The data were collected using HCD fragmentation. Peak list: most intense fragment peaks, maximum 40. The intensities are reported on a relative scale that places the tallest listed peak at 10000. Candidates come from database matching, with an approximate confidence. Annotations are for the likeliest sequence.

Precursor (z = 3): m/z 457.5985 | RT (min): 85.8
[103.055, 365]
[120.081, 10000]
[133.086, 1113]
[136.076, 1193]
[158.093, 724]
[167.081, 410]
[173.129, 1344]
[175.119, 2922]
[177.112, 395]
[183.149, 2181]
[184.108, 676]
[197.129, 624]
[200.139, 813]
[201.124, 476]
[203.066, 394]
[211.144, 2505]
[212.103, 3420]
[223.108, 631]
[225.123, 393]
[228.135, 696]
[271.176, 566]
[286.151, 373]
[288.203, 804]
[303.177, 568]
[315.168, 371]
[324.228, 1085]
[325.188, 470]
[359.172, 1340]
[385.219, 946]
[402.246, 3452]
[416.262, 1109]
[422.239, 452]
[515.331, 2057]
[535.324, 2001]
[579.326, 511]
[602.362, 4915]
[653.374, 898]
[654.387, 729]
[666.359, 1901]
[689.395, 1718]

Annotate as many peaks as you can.
imm(F) at 120.081 | y5+ at 602.362 | y3+ at 402.246 | internal-PN at 212.103 | y1+ at 175.119 | b2+ at 211.144 | a2+ at 183.149 | y4+ at 515.331 | b5+ at 535.324 | y6+ at 689.395 | internal-SL-CO at 173.129 | internal-PNF at 359.172 | b3+ at 324.228 | y3-NH3+ at 385.219 | internal-LN-CO at 200.139 | y2+ at 288.203 | y1-NH3+ at 158.093 | internal-LN at 228.135 | internal-PN-CO at 184.108 | y2-NH3+ at 271.176 | internal-SL at 201.124 | internal-LPN at 325.188 | internal-PLPN at 422.239 | internal-SLN at 315.168

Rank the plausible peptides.
LPLPNFSSLNLR [very strong]

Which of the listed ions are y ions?
y1, y2, y3, y4, y5 and y6.

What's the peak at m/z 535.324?
The peak at m/z 535.324 is b5+: the first 5 residues (LPLPN), charge 1+.

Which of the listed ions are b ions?
b2, b3 and b5.